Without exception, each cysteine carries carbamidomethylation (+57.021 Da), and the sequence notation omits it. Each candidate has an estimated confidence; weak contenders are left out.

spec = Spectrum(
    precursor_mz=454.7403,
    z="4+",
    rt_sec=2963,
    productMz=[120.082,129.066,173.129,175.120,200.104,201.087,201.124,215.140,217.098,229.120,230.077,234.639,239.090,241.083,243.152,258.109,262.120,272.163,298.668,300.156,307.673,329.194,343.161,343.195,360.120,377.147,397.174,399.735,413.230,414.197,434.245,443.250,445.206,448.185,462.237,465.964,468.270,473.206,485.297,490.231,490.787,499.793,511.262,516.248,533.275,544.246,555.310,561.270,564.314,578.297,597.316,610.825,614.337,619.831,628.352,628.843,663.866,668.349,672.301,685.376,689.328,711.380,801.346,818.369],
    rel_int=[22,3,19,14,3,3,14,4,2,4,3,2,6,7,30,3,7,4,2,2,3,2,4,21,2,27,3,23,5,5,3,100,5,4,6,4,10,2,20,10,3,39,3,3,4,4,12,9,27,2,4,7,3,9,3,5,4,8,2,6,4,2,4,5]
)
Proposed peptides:
1) FNDLAQELSIAEPGRR - confident, 99%
PTMs: none
Elemental formula: C78H126N24O26
Monoisotopic mass: 1814.9275 Da
Bonds covered: 12 of 15
Protein match: Protein cramped-like (CRAMP1, Q96RY5)
Location: 1236-1251
Organism: Homo sapiens
Precursor neutral mass: 1814.932 Da
Order not fixed by the main ion series: F1-N2, P13-R15
Peak annotations:
- F immonium, 120.082
- internal LS-CO, 173.129
- y1, 175.120
- internal AQ, 200.104
- internal AE, 201.087
- internal LS, 201.124
- internal DL, 229.120
- internal ND, 230.077
- y4-NH3^2, 234.639
- y4^2, 243.152
- internal QE, 258.109
- b2, 262.120
- internal SIA, 272.163
- y5-H2O^2, 298.668
- internal DLA, 300.156
- y5^2, 307.673
- internal NDL, 343.161
- y6^2, 343.195
- b3-NH3, 360.120
- b3, 377.147
- y7^2, 399.735
- internal NDLA, 414.197
- y8-H2O^2, 434.245
- y8^2, 443.250
- a4, 462.237
- y4-NH3, 468.270
- b4-NH3, 473.206
- y4, 485.297
- b4, 490.231
- y9-H2O^2, 490.787
- y9^2, 499.793
- a5, 533.275
- b5-NH3, 544.246
- y10-H2O^2, 555.310
- b5, 561.270
- y10^2, 564.314
- y5-NH3, 597.316
- y5, 614.337
- y11-NH3^2, 619.831
- y12^2, 663.866
- y6-NH3, 668.349
- b6-NH3, 672.301
- y6, 685.376
- b6, 689.328
- b7-NH3, 801.346
- b7, 818.369

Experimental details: The sample was obtained from Homo sapiens. Digest: trypsin. Spectra were acquired by HCD fragmentation.